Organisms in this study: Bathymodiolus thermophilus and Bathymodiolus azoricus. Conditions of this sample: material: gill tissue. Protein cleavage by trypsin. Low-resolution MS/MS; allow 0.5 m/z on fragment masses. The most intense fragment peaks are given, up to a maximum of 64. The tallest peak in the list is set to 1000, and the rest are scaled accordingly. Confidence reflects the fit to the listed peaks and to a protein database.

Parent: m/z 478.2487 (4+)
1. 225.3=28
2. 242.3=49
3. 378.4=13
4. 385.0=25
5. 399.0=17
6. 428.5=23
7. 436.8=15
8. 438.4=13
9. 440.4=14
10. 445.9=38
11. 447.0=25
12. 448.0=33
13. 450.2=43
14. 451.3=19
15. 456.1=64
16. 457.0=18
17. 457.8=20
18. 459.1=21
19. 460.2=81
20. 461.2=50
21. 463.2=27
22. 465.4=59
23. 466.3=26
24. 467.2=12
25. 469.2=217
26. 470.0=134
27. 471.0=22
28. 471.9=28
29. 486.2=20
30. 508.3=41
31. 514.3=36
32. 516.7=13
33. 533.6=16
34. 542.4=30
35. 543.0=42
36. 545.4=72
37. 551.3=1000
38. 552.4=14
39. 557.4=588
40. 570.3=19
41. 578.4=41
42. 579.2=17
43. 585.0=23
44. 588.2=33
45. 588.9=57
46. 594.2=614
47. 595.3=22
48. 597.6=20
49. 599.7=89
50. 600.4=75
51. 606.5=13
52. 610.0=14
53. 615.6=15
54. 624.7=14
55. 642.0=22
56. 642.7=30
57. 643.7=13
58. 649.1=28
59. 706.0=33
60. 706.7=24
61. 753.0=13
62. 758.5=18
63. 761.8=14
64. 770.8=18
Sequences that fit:
1. IQEEQAQHGFQKPIEK	0.99
Molecular formula: C84H132N24O27
Calculated monoisotopic mass: 1908.9694 Da
Mass error: -1.9 ppm
Bonds covered: 5 of 15
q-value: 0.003
Precursor neutral mass: 1908.966 Da
Order not shown by the fragments: A6-Q7, H8-K16
Peak annotations:
242.3,b2
469.2,y4-NH3
542.4,y9++
557.4,y14+++
599.7,y15+++
642.0,y11++
706.0,y12++